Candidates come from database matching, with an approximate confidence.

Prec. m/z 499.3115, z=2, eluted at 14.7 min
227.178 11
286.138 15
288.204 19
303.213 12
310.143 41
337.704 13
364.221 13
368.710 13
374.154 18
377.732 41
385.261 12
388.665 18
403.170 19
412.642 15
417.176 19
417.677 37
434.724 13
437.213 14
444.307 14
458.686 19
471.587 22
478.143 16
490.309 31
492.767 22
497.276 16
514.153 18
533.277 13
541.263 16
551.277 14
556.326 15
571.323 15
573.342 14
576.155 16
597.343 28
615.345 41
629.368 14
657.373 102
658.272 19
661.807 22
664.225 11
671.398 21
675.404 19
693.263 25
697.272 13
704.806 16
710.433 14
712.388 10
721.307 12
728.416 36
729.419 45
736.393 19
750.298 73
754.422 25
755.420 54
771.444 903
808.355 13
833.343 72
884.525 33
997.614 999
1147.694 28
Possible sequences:
  LIPTELRR: fairly high, 95%
Formula: C44H80N14O12
Calculated mass: 996.6080 Da
Mass error: +0.4 ppm
Bonds covered: 5 of 7
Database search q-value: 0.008
Protein: U3 small nucleolar ribonucleoprotein protein IMP4 (IMP4, Q96G21)
Protein positions: 41-48
Stretches of unproven order: L6-R8
Ion assignments:
* 227.178 = b2
* 337.704 = y5++
* 444.307 = y3
* 490.309 = p-H2O++
* 556.326 = y4-NH3
* 573.342 = y4
* 657.373 = y5-NH3
* 754.422 = y6-NH3
* 771.444 = y6
* 884.525 = y7
* 997.614 = p

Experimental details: The study covers Caenorhabditis elegans and Homo sapiens. Sample details: strain: Flp-In T-REx 293 (HEK293-derived). Digested with trypsin. The mass spectrometer used for acquisition was timsTOF Pro.